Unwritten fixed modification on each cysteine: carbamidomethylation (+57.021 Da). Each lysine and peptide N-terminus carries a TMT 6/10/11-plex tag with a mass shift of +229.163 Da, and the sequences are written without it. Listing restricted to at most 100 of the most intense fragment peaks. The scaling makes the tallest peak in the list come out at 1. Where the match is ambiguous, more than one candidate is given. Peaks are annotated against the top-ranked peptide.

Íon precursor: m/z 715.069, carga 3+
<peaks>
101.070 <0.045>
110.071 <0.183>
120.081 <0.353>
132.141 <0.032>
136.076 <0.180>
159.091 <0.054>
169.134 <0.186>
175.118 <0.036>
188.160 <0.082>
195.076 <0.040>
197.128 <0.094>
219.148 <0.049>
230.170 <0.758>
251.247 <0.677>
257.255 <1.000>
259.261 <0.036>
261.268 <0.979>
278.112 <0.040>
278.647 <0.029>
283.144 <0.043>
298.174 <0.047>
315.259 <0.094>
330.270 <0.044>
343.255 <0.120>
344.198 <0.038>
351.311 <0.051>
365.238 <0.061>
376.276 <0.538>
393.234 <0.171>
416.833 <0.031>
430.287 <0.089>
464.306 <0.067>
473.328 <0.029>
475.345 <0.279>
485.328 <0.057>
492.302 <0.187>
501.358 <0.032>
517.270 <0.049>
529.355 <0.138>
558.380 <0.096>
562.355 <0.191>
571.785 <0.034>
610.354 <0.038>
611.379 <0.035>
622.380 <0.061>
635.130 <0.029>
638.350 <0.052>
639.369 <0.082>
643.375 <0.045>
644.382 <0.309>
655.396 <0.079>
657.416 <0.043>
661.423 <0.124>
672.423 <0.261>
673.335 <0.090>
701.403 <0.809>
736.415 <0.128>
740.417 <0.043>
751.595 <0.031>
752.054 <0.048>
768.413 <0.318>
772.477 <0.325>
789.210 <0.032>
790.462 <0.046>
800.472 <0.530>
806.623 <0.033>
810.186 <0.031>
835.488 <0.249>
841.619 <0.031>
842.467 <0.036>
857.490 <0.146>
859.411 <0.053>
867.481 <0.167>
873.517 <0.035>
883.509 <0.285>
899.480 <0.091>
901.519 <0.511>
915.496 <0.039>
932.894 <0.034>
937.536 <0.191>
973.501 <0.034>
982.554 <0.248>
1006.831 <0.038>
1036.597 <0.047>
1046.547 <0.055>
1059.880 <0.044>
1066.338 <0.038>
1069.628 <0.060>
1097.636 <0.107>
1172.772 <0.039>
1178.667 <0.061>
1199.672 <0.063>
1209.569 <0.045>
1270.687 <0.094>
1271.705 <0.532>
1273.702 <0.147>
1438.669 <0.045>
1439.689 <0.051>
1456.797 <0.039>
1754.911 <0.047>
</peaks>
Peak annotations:
120.081 → immonium F
136.076 → immonium Y
230.170 → whole tag
298.174 → internal VTP
315.259 → a1
343.255 → b1
344.198 → internal PVF
376.276 → y1
430.287 → b2
475.345 → y2
501.358 → a3
529.355 → b3
558.380 → y3-CH4SO
622.380 → y3
644.382 → b4
672.423 → y4-CH4SO
701.403 → b5
772.477 → a6
800.472 → b6
835.488 → y5-CH4SO
883.509 → b7-H2O
899.480 → y5
901.519 → b7
982.554 → y6-CH4SO
1046.547 → y6
1097.636 → b9
Peptide call: ISVDGVTPVFYNM[Oxidation]VK [0.99]
Chemical formula: C93[13C]8H161N19[15N]2O27S; Calculated monoisotopic mass: 2142.1801 Da; Matched intensity: 45%; Bonds covered: 12 of 14; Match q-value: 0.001; Protein match: Cathepsin D (MGAL_10B023626, A0A8B6D4C8); Position in protein: 185-199; Taxon: Mytilus galloprovincialis; Measured neutral mass: 2142.185 Da; Residues the ladder does not order: P8-V9, Y11-N12

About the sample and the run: Taxon: Mytilus galloprovincialis. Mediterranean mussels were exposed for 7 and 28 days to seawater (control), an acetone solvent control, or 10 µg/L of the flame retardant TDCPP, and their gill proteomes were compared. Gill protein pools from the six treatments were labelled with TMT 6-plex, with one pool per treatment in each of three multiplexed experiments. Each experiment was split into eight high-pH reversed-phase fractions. Sample details: run type: fraction series; material: gills; mixed conditions: control, solvent control (acetone) and TDCPP 10 µg/L at 7 and 28 days; extract: high pH reversed-phase peptide fraction; fraction: fraction 7. For digestion, trypsin was used. MS/MS acquired on LTQ Orbitrap Elite.